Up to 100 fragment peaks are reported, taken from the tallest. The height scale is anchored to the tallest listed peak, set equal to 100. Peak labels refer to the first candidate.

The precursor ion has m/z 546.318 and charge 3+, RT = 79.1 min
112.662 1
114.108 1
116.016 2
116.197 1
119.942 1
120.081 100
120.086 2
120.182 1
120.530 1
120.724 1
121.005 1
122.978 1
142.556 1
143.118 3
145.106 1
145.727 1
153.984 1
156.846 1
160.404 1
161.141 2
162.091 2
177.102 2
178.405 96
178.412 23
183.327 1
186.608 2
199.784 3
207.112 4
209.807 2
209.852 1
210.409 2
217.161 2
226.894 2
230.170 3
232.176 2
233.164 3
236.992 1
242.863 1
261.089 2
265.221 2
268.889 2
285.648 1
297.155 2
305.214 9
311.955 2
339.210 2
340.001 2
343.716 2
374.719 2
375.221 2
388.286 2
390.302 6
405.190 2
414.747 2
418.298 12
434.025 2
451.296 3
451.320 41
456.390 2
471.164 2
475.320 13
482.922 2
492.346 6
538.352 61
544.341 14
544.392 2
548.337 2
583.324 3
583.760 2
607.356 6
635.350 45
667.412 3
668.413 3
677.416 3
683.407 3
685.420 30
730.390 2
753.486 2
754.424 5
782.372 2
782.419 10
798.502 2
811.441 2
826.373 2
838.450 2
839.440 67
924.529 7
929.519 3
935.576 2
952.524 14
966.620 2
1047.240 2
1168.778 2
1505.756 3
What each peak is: 451.320: y1 +K[TMTpro], 538.352: y2 +S, 685.420: y3 +F, 798.502: y4 +L, 418.298: b1 +[TMTpro]-L, 475.320: b2 +G, 635.350: b3 +C[Carbamidomethyl], 782.419: b4 +F, 839.440: b5 +G, 952.524: b6 +L, 667.412: y3-H2O, 390.302: a1, 607.356: a3, 754.424: a4, 811.441: a5, 924.529: a6, 120.081: Imm-F, 305.214: tag ion
Proposed sequence: [TMTpro]-LGC[Carbamidomethyl]FGLFSK[TMTpro] (prob. 50%) or [TMTpro]-IGC[Carbamidomethyl]FGLFSK[TMTpro] (prob. 50%)
I/L variants: identical fragment masses.
Observed mass: 1635.932 Da

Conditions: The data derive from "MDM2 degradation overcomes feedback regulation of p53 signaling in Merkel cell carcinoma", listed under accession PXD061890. The material is from Homo sapiens. Proteolytic enzyme: trypsin. The instrument in this experiment was Orbitrap Fusion Lumos; ions were fragmented by HCD.